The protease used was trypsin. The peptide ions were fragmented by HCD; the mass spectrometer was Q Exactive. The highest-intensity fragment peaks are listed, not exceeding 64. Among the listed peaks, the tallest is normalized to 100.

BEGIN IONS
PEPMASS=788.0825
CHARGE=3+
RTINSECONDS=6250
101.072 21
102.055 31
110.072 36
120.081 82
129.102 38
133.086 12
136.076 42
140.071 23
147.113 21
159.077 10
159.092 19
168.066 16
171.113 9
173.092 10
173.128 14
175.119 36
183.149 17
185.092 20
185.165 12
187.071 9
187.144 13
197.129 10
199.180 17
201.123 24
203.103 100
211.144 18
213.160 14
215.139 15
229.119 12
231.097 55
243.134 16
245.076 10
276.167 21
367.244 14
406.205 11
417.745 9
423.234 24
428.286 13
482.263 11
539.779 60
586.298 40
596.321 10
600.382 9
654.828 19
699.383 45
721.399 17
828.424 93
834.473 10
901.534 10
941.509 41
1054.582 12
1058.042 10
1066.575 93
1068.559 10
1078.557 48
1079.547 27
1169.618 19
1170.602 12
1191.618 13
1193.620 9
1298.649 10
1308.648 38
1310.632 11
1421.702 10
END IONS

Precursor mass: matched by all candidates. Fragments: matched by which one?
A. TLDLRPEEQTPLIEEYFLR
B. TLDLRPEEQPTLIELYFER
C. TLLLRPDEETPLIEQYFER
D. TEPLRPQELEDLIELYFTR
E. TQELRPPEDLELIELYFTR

D fits best.

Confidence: confident
Annotation: imm Q (101.072); imm E (102.055); imm F (120.081); imm Y (136.076); y1 (175.119); internal-PL-CO (183.149); internal-DL-CO (201.123); a2 (203.103); internal-PL (211.144); internal-EL-CO (215.139); internal-DL (229.119); b2 (231.097); internal-EL (243.134); internal-ED (245.076); y2 (276.167); internal-PLR (367.244); y3-NH3 (406.205); y3 (423.234); y4 (586.298); b11++ (654.828); y5 (699.383); internal-PLRPQE (721.399); y6 (828.424); y7 (941.509); y8 (1054.582); y17++ (1066.575); y9 (1169.618); b10 (1193.620); y10 (1298.649); b11 (1308.648)